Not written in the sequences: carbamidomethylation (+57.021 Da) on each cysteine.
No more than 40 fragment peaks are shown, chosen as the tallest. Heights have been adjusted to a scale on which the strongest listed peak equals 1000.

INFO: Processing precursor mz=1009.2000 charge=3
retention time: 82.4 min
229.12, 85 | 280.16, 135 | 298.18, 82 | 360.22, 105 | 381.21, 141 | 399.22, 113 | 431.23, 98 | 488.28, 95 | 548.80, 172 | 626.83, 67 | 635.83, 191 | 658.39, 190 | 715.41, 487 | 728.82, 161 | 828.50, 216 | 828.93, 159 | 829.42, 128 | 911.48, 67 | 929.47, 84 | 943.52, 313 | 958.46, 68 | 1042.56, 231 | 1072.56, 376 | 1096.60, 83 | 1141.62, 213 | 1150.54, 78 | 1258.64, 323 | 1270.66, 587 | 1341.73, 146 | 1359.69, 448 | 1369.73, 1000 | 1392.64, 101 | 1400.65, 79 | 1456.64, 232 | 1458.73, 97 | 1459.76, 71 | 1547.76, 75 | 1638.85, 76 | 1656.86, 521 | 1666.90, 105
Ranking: {"SSPSALRETIVEVPTVTWEDIGGLQNVK": "99%"}
Formula: C133H217N35O45 | Calculated monoisotopic mass: 3024.5768 Da | Mass error: +0.5 ppm | Bond coverage: 14 of 27 | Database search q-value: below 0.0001 | Protein: vesicle-fusing ATPase (A0A7M7G6V3) | Location: 457-484 | Neutral mass: 3024.578 Da | Order not shown by the fragments: S1-T9, P14-V16, G23-L24, N26-K28
Matched peaks: 360.22 y3; 488.28 y4; 658.39 y6; 715.41 y7; 828.50 y8; 943.52 y9; 1072.56 y10; 1258.64 y11; 1359.69 y12; 1656.86 y15; 828.93 y15++; 929.47 b9; 1042.56 b10; 1141.62 b11; 1270.66 b12; 635.83 b12++; 1369.73 b13; 1666.90 b16; 1638.85 y15-H2O; 626.83 b12-H2O++; 1341.73 a13; 229.12 internal-VE; 280.16 internal-VPT-H2O; 298.18 internal-VPT; 399.22 internal-PTVT

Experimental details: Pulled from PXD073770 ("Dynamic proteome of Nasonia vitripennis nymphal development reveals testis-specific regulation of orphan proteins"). Derived from Nasonia vitripennis. The protease here was trypsin. Note that the instrument was Q Exactive HF.